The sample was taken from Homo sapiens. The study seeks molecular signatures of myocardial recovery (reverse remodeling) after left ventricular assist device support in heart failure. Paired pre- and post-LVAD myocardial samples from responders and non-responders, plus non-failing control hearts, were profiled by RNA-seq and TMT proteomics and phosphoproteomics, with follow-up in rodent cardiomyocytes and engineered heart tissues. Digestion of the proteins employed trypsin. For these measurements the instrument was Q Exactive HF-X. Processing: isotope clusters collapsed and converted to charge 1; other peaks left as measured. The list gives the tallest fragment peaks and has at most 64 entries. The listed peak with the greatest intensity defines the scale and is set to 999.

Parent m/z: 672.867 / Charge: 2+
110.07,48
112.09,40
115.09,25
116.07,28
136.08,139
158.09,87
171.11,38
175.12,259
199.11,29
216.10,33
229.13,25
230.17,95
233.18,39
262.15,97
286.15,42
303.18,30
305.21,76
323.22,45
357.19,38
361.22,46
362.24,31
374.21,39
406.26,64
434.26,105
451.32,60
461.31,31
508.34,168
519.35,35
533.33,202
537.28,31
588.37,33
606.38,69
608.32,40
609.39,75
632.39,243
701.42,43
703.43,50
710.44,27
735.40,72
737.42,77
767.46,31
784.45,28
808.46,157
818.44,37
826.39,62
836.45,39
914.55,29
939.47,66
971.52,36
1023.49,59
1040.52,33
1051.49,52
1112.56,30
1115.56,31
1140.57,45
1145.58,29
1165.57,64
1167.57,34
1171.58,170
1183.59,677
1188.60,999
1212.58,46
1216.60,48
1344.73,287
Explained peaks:
175.12	y1
303.18	y3
374.21	y4
537.28	y5
608.32	y6
826.39	y8
939.47	y9
406.26	b1
519.35	b2
606.38	b3
737.42	b4
808.46	b5
971.52	b6
158.09	y1-NH3
229.13	y2-NH3
286.15	y3-NH3
357.19	y4-NH3
588.37	b3-H2O
1344.73	parent
112.09	imm. R-NH3
136.08	imm. Y
305.21	intact tag
First choice: (tmtpro)-TLSMAYAGAR (prob. 0.99)
Share of listed intensity explained: 30%
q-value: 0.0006
Source protein: Malate dehydrogenase, mitochondrial (MDH2, P40926)
Protein positions: 248-257
Species: Homo sapiens
Measured neutral mass: 1343.719 Da
Cleavage: one end was not made by the enzyme
Order not fixed by the main ion series: G8-A9